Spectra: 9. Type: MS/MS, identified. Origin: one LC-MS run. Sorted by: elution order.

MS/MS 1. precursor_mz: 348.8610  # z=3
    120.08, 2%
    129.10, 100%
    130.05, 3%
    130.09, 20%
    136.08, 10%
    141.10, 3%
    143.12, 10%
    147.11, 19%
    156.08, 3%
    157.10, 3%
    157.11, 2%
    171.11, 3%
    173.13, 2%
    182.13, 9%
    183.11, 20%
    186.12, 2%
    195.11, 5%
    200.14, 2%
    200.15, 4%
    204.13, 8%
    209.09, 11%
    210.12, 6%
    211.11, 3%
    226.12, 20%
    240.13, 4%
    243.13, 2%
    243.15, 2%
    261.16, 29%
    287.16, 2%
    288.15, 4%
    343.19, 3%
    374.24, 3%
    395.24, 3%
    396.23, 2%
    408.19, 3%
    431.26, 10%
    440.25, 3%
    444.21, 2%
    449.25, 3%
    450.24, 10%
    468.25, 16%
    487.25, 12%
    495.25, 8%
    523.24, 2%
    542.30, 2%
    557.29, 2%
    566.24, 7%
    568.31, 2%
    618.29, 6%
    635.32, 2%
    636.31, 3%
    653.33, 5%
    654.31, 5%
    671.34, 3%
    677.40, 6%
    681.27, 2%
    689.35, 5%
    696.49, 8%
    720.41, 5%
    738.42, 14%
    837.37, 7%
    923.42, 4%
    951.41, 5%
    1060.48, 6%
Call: QVKEEGINK [secure, 99%]
Precursor mass error: +0.0 ppm
Share of listed intensity explained: 47%
Neutral mass: 1043.561 Da
Fragment matches:
mz,ion
147.11,y1
261.16,y2
374.24,y3
431.26,y4
689.35,y6
671.34,b6
129.10,y1-H2O
130.09,y1-NH3
243.15,y2-H2O
542.30,y5-H2O
210.12,b2-H2O
211.11,b2-NH3
468.25,b4-NH3
653.33,b6-H2O
654.31,b6-NH3
200.14,a2
444.21,int KEEG
Another precursor seems to contribute: RMYDDRNHVGK (4+), giving y2 204.13, b2 288.15, b4 566.24, b5 681.27, b6 837.37, b7 951.41

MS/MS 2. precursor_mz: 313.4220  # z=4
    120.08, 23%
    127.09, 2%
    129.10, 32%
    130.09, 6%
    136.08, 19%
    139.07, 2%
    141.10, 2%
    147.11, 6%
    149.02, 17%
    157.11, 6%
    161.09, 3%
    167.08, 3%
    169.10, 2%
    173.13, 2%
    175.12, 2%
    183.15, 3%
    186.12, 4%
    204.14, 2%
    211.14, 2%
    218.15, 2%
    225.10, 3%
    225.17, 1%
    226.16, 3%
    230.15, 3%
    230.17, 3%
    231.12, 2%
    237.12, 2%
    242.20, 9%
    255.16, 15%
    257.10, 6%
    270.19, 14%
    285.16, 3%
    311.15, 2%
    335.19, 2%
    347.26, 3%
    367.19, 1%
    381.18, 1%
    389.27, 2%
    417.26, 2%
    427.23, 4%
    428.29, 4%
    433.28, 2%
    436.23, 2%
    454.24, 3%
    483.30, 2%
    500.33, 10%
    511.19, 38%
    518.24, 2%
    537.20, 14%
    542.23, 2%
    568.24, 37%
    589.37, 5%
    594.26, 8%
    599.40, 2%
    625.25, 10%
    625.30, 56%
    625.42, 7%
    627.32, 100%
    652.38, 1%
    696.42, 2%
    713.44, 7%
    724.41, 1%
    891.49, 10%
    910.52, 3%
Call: RLFTSKHSM[+15.9949]K [probable, 90%]
Precursor mass error: -1.0 ppm
Share of listed intensity explained: 20%
Neutral mass: 1249.659 Da
Fragment matches:
mz,ion
147.11,y1
381.18,y3
518.24,y4
367.19,y6++
270.19,b2
417.26,b3
129.10,y1-H2O
130.09,y1-NH3
230.15,y2-CH4SO
454.24,y4-CH4SO
335.19,y6-CH4SO++
127.09,b2-NH3++
242.20,a2
389.27,a3
120.08,imm(F)

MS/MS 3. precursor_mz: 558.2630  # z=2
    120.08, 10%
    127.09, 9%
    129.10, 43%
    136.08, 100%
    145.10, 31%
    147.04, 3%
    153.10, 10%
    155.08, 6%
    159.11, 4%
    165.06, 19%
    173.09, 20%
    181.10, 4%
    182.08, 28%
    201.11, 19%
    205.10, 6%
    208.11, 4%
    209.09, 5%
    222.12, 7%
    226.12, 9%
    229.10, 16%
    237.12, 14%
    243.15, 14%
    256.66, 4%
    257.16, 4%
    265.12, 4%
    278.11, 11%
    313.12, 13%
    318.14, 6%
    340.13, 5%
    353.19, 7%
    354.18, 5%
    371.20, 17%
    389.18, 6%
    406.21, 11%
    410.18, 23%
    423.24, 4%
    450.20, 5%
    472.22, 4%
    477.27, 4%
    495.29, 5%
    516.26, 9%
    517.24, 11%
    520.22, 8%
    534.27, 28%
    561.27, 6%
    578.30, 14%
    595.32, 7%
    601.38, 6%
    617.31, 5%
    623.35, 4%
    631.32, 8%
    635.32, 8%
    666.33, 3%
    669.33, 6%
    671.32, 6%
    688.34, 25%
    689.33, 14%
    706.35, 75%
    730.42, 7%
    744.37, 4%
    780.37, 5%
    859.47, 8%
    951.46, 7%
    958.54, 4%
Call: ATYNKQPMY [secure, 99%]
Precursor mass error: -0.3 ppm
Share of listed intensity explained: 67%
Neutral mass: 1114.511 Da
Fragment matches:
mz,ion
182.08,y1
313.12,y2
410.18,y3
666.33,y5
780.37,y6
472.22,y7++
173.09,b2
450.20,b4
578.30,b5
706.35,b6
520.22,y4-H2O
155.08,b2-H2O
318.14,b3-H2O
561.27,b5-NH3
688.34,b6-H2O
689.33,b6-NH3
145.10,a2
201.11,int PM-CO
226.12,int QP
229.10,int PM
237.12,int TY-CO
243.15,int NK
257.16,int KQ
265.12,int TY
278.11,int YN
371.20,int NKQ
406.21,int YNK
534.27,int YNKQ
136.08,imm(Y)

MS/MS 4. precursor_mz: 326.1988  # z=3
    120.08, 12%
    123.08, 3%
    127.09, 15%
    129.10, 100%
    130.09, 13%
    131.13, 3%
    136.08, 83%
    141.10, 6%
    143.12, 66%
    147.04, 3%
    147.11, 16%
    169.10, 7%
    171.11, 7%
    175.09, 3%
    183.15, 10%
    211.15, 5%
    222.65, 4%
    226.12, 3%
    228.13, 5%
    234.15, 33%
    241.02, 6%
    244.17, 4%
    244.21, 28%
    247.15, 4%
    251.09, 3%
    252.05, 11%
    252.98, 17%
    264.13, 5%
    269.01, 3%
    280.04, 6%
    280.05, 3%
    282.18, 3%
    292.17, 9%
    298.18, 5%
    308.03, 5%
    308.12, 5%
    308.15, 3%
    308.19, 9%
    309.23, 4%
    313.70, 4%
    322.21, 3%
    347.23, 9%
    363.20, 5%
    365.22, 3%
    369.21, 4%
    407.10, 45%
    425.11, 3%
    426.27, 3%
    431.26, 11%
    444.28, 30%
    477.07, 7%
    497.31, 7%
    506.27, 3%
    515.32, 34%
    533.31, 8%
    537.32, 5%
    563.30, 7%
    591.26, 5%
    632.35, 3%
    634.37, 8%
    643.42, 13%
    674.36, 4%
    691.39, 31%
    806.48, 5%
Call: GLYKAPLSK [secure, 99%]
Precursor mass error: -0.8 ppm
Share of listed intensity explained: 62%
Neutral mass: 975.575 Da
Fragment matches:
mz,ion
147.11,y1
234.15,y2
347.23,y3
444.28,y4
222.65,y4++
515.32,y5
643.42,y6
322.21,y6++
806.48,y7
171.11,b2
533.31,b5
129.10,y1-H2O
130.09,y1-NH3
426.27,y4-H2O
497.31,y5-H2O
313.70,y6-NH3++
143.12,a2
141.10,int AP-CO
169.10,int AP
183.15,int PL-CO
211.15,int PL
282.18,int APL
292.17,int YK
298.18,int PLS
363.20,int YKA
369.21,int APLS
136.08,imm(Y)

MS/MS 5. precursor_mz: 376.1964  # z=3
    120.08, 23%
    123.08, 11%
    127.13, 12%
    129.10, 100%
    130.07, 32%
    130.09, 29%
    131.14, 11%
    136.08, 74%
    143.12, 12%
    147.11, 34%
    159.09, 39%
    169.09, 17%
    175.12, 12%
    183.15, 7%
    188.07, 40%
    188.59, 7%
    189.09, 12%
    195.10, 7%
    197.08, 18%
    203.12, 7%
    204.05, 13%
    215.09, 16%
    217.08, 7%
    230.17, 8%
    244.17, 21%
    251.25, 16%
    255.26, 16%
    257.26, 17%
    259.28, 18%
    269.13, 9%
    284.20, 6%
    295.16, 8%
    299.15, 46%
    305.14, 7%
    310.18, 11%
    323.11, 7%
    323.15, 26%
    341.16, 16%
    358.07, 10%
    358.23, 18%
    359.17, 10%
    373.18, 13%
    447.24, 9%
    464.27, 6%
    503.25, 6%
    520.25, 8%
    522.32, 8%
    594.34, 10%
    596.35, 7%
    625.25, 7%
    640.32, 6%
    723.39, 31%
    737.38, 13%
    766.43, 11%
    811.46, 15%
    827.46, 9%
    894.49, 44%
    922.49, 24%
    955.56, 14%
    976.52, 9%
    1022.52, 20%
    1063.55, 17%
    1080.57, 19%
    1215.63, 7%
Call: SERPPRAQW [probable, 95%]
Precursor mass error: -0.5 ppm
Share of listed intensity explained: 19%
Neutral mass: 1125.567 Da
Fragment matches:
mz,ion
217.08,b2
373.18,b3
723.39,b6
922.49,b8
640.32,y5-NH3
737.38,y6-NH3
447.24,y7-NH3++
1022.52,y8-NH3
189.09,a2
894.49,a8
159.09,imm(W)

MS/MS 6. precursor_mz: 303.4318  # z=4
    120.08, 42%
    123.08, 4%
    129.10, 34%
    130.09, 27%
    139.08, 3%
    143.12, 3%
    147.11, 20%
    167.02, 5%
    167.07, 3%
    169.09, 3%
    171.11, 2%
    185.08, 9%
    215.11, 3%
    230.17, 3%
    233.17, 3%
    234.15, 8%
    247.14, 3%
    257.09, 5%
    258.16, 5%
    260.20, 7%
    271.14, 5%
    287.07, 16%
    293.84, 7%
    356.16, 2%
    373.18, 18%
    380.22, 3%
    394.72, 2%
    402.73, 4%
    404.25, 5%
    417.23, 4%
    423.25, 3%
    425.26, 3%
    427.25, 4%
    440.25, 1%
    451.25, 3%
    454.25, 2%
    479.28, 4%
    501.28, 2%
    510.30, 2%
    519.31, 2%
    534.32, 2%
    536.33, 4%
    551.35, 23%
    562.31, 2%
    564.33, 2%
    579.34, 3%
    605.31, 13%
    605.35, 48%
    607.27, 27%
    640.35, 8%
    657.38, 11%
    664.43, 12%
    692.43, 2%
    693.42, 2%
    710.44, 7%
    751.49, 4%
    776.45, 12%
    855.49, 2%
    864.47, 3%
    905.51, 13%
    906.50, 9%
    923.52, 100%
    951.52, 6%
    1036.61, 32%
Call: RTDKRFFLK [secure, 99%]
Precursor mass error: -0.1 ppm
Share of listed intensity explained: 48%
Neutral mass: 1209.698 Da
Fragment matches:
mz,ion
147.11,y1
260.20,y2
710.44,y5
258.16,b2
373.18,b3
501.28,b4
657.38,b5
402.73,b6++
951.52,b7
129.10,y1-H2O
130.09,y1-NH3
693.42,y5-NH3
356.16,b3-NH3
640.35,b5-NH3
923.52,a7
451.25,int RFF
564.33,int RFFL
579.34,int KRFF
120.08,imm(F)

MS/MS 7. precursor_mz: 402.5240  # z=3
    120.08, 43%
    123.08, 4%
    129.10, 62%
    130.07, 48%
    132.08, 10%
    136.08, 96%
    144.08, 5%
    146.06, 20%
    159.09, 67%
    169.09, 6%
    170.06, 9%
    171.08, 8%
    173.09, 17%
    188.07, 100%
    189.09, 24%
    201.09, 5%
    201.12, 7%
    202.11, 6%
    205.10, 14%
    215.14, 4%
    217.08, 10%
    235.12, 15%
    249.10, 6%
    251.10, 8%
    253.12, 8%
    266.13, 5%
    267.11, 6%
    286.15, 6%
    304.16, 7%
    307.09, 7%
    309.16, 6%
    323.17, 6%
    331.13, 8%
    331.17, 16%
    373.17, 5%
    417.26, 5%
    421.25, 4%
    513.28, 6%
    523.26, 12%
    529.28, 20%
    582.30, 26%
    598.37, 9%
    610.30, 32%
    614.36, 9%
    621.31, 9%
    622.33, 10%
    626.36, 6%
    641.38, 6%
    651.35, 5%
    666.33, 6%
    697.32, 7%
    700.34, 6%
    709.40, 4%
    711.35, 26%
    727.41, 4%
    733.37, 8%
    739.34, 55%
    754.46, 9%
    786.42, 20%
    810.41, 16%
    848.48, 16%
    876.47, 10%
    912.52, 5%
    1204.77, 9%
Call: SEKQHEVYW [secure, 99%]
Precursor mass error: -0.9 ppm
Share of listed intensity explained: 36%
Neutral mass: 1204.550 Da
Fragment matches:
mz,ion
205.10,y1
217.08,b2
173.09,b3++
610.30,b5
739.34,b6
189.09,a2
582.30,a5
711.35,a6
523.26,int EKQH
136.08,imm(Y)
159.09,imm(W)

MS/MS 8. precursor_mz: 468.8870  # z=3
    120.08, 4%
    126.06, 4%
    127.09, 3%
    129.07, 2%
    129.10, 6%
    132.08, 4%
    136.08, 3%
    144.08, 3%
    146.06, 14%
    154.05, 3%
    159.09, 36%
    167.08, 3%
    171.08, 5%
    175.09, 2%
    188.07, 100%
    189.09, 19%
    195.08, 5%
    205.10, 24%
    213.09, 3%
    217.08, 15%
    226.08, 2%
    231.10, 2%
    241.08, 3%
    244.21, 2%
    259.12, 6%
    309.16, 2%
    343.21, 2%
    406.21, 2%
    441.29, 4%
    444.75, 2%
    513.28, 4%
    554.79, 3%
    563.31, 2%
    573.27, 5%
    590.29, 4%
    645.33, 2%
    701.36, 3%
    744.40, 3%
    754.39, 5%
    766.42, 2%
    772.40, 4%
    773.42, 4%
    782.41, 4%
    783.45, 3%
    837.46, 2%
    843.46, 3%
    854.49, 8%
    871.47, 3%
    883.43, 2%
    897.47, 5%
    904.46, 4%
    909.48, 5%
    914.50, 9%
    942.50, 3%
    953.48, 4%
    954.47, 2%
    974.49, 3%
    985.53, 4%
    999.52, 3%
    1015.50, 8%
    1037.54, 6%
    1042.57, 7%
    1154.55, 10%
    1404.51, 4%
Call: EENQMKRFHW [probable, 90%]
Precursor mass error: -0.9 ppm
Share of listed intensity explained: 21%
Neutral mass: 1403.639 Da
Fragment matches:
mz,ion
205.10,y1
645.33,y4
773.42,y5
904.46,y6
1015.50,y7-NH3
241.08,b2-H2O
231.10,a2
120.08,imm(F)
159.09,imm(W)

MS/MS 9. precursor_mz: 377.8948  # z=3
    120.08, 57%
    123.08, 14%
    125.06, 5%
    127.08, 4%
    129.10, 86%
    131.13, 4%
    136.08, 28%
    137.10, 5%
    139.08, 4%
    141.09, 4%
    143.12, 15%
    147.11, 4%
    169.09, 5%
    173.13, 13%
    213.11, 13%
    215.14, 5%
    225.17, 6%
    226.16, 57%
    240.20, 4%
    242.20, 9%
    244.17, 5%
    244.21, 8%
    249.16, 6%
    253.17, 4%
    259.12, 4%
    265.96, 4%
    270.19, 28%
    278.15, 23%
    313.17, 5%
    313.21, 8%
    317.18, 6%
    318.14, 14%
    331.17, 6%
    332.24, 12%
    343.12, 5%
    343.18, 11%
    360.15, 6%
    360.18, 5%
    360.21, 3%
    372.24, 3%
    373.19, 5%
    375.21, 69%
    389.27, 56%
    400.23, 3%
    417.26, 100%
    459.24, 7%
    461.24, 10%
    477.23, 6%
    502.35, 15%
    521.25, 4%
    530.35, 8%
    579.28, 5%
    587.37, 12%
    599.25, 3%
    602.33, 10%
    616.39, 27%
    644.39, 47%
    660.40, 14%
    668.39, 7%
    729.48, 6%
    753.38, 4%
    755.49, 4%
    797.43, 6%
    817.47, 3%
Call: RLFIGGIPKM [secure, 99%]
Precursor mass error: -0.7 ppm
Share of listed intensity explained: 56%
Neutral mass: 1130.663 Da
Fragment matches:
mz,ion
278.15,y2
375.21,y3
602.33,y6
270.19,b2
417.26,b3
530.35,b4
587.37,b5
644.39,b6
253.17,b2-NH3
400.23,b3-NH3
242.20,a2
389.27,a3
502.35,a4
616.39,a6
226.16,int PK
120.08,imm(F)

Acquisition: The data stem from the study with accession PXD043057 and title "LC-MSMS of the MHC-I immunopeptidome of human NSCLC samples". Source species: Homo sapiens. Measurement was carried out with no protease digestion. Analysis was carried out on orbitrap.